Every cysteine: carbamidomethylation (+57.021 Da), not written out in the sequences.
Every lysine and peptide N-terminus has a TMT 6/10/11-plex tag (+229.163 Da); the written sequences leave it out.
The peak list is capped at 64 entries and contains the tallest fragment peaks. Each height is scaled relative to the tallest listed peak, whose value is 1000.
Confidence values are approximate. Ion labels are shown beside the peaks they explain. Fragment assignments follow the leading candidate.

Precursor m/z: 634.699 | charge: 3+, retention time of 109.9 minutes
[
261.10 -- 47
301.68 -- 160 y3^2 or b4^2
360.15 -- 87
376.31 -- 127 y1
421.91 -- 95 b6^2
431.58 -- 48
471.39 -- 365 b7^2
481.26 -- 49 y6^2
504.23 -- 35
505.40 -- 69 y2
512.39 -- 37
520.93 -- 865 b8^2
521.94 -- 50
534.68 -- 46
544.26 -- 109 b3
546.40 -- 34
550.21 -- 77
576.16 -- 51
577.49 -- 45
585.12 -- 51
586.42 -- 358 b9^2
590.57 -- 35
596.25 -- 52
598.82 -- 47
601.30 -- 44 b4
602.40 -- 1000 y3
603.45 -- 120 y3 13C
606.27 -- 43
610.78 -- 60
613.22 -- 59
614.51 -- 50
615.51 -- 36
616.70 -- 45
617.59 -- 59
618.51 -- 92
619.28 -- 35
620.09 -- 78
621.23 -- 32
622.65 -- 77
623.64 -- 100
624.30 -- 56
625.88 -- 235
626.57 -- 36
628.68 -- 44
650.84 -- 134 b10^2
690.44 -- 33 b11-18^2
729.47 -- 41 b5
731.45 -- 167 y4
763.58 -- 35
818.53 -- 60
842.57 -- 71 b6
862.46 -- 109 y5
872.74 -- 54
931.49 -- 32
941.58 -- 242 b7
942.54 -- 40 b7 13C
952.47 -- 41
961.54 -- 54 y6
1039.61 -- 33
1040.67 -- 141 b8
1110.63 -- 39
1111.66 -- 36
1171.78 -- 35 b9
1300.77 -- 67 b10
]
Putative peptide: VSQGQLVVMQ[Deamidated]PEK (prob. 0.99)
Mods: deamidation on Q10 | Molecular formula: C78[13C]8H146N18[15N]2O25S | Calculated mass: 1901.0698 Da | Bond coverage: 10 of 12 | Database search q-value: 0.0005 | Source protein: Protein disulfide-isomerase A4 (PDIA4, P13667) | Taxon: Homo sapiens | Order not fixed by the main ion series: V1-Q3

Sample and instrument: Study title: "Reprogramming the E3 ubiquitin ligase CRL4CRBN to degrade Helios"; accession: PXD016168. The sample under study is from Homo sapiens. Proteins were proteolysed with trypsin. MS instrument: Orbitrap Fusion Lumos | fragmentation: CID. Fragment m/z values are accurate only to about 0.5.